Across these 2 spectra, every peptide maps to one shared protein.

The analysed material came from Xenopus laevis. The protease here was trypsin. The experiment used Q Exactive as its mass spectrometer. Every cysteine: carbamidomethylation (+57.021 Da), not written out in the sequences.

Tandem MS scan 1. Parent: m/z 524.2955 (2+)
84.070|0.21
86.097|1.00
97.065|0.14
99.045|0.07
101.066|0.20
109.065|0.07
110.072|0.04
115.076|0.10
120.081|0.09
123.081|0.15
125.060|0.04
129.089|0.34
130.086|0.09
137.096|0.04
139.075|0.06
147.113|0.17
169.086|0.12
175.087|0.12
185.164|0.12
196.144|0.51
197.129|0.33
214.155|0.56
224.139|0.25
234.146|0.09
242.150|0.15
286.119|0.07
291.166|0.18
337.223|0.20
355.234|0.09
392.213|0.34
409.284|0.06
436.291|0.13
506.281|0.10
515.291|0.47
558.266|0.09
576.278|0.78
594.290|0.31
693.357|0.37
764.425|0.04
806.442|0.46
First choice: QILVW(ox)TGSK - strong
Explained peaks: 86.097 is L/I immonium, 130.086 is y1-NH3, 147.113 is y1, 214.155 is a2, 224.139 is b2-H2O, 234.146 is y2, 242.150 is b2, 291.166 is y3, 337.223 is b3-H2O, 355.234 is b3, 392.213 is y4, 436.291 is b4-H2O, 515.291 is p-H2O 2+, 576.278 is y5-H2O, 594.290 is y5, 693.357 is y6, 806.442 is y7

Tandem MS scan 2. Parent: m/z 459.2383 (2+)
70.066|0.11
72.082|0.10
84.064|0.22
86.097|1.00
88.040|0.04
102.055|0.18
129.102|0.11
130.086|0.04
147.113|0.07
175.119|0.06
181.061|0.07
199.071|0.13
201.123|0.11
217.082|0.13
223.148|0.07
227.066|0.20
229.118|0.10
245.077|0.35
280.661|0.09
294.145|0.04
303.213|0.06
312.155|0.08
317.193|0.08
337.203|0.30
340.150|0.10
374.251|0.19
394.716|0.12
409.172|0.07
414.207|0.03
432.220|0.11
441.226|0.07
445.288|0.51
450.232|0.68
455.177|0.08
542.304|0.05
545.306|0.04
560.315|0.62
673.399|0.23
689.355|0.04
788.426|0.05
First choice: EDLDAARK - very strong
Explained peaks: 86.097 is L/I immonium, 88.040 is D immonium, 102.055 is a1, 129.102 is y1-H2O, 130.086 is y1-NH3, 147.113 is y1, 201.123 is int DL-CO, 217.082 is a2, 223.148 is y4 2+, 227.066 is b2-H2O, 229.118 is int DL, 245.077 is b2, 280.661 is y5 2+, 303.213 is y2, 337.203 is y6 2+, 340.150 is b3-H2O, 374.251 is y3, 394.716 is y7 2+, 414.207 is int DAAR, 445.288 is y4, 450.232 is p-H2O 2+, 455.177 is b4-H2O, 542.304 is y5-H2O, 560.315 is y5, 673.399 is y6, 788.426 is y7

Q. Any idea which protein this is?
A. Vitellogenin-A1 (LOC108714181, A0A1L8GLM1).